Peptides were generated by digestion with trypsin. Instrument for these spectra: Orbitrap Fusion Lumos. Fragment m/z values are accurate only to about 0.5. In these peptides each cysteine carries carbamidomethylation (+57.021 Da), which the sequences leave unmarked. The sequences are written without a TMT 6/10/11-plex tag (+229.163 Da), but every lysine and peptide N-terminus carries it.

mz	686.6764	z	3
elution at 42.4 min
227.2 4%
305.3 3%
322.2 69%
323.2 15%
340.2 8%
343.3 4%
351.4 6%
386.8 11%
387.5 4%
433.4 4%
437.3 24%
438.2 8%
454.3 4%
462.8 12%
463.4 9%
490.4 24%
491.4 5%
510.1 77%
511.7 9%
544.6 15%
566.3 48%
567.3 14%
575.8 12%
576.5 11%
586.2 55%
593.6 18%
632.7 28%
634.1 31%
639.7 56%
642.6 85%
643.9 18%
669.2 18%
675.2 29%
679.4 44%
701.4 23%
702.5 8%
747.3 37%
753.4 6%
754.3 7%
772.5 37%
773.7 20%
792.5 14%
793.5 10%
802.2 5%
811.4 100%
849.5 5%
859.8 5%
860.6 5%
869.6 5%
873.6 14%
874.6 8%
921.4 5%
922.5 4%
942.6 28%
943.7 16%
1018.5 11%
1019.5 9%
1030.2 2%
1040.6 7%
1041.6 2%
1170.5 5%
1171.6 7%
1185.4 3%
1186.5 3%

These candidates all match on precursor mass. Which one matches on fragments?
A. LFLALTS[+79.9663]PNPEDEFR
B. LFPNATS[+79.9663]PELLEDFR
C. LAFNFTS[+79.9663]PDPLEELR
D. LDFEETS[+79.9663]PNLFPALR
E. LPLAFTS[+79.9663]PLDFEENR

B, that is, LFPNATS[+79.9663]PELLEDFR. The matched b and y ions number 7 for A, 18 for B, 2 for C, 1 for D and 8 for E.

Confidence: 99%
Explained peaks: 322.2 (y2+); 437.3 (y3+); 566.3 (y4+); 679.4 (y5+); 340.2 (y5++); 792.5 (y6+); 921.4 (y7+); 1018.5 (y8+); 510.1 (y8++); 1185.4 (y9+); 593.6 (y9++); 643.9 (y10++); 343.3 (b1+); 490.4 (b2+); 701.4 (b4+); 772.5 (b5+); 386.8 (b5++); 873.6 (b6+); 1040.6 (b7+); 634.1 (b9++); 747.3 (b11++); 811.4 (b12++); 305.3 (y2-NH3+); 544.6 (y9-H3PO4++); 849.5 (y14-H2O++); 942.6 (b14++ or b7-H3PO4+); 438.2 (y3+ M+1); 491.4 (b2+ M+1); 567.3 (y4+ M+1); 702.5 (b4+ M+1); 773.7 (b5+ M+1); 874.6 (b6+ M+1); 922.5 (y7+ M+1); 1019.5 (y8+ M+1); 1041.6 (b7+ M+1)